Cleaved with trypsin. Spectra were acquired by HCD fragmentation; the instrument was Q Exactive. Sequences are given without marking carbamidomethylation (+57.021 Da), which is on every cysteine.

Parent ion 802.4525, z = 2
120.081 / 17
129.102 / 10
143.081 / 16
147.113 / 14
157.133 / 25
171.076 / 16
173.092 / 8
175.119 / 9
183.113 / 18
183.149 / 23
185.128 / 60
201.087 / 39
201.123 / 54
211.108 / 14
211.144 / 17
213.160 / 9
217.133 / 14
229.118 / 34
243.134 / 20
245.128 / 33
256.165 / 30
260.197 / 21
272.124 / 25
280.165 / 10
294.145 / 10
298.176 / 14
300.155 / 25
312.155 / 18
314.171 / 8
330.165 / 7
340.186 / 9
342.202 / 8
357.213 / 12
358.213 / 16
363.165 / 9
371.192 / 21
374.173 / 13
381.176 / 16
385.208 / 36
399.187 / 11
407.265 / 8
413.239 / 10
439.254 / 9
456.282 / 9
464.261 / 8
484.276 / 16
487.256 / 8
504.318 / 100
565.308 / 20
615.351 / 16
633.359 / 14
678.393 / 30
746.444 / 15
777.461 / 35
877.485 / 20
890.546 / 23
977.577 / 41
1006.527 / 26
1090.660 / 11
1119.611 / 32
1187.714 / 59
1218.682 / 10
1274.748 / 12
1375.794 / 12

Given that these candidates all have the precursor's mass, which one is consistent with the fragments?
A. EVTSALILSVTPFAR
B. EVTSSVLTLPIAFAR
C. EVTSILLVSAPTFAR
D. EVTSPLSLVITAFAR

D, that is, EVTSPLSLVITAFAR. Series b and y, matched ions: 6 for A, 7 for B, 6 for C and 13 for D.

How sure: probable
Fragment matches:
| m/z | ion |
|---|---|
| 1187.71 | y11 |
| 201.12 | a2 |
| 977.58 | y9 |
| 777.46 | y7 |
| 229.12 | b2 |
| 678.39 | y6 |
| 890.55 | y8 |
| 565.31 | y5 |
| 312.16 | b3-18 |
| 120.08 | imm. F |
| 298.18 | internal SPL |
| 211.11 | b2-18 |
| 1274.75 | y12 |
| 1375.79 | y13 |
| 399.19 | b4-18 |
| 1090.66 | y10 |
| 280.17 | internal SPL-18 |
| 175.12 | y1 |
| 464.26 | y4 |
| 330.17 | b3 |
Probable second peptide in the scan: LAAEVLEMIEPFIK (2+), giving y1 147.11, b2 185.13, b3 256.17, y2 260.20, b4 385.21, y3 407.27, b5 484.28, y4 504.32, y5 633.36, y6 746.44, y7 877.49, y8 1006.53, y9 1119.61, y10 1218.68